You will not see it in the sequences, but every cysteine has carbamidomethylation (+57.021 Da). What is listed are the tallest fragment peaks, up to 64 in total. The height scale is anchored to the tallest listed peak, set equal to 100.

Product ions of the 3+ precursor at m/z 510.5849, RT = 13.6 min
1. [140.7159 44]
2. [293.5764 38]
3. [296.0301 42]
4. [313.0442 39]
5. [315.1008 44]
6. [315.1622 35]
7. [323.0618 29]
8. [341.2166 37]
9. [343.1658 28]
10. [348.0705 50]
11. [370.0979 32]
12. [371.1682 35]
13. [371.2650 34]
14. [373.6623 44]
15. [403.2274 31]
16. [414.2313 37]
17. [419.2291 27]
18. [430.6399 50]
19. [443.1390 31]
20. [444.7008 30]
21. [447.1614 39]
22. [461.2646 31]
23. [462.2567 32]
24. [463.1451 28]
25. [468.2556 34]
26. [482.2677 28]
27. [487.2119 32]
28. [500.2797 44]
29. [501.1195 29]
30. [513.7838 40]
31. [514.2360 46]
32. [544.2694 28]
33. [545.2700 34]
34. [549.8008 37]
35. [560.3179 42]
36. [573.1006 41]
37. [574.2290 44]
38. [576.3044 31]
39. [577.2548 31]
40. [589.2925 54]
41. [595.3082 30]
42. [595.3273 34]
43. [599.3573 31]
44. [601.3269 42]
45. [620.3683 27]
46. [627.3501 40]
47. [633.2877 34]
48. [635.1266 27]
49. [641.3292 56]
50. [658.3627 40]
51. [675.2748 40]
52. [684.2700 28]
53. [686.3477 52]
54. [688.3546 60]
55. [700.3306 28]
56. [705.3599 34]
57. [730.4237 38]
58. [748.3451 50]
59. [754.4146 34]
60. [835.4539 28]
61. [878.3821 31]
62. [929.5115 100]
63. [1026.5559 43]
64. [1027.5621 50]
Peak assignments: [(341.2166, "y3 +PPK"), (601.3269, "y5 +PY"), (929.5115, "y8 +AEK"), (1026.5559, "y9 +P"), (513.7838, "y9^2"), (641.3292, "y12-18^2"), (1027.5621, "y9 M+1")]
Interpretation: TESDAPAEKPYPPK [90%]
Modified residues: none; Formula: C68H104N16O24; Precursor mass error: -5.3 ppm; Bonds covered: 4 of 13; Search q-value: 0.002; Source protein: Basic proline-rich protein (LOC113046465, A0A6P6JTS6); Precursor neutral mass: 1528.733 Da; Order not shown by the fragments: T1-A5, A7-K9, P10-Y11, P12-K14

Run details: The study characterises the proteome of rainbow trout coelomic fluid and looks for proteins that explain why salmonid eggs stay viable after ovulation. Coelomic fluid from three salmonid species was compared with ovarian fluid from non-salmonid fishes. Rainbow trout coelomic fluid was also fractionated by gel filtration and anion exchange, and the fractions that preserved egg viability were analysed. Digested with trypsin. Instrument | timsTOF Pro.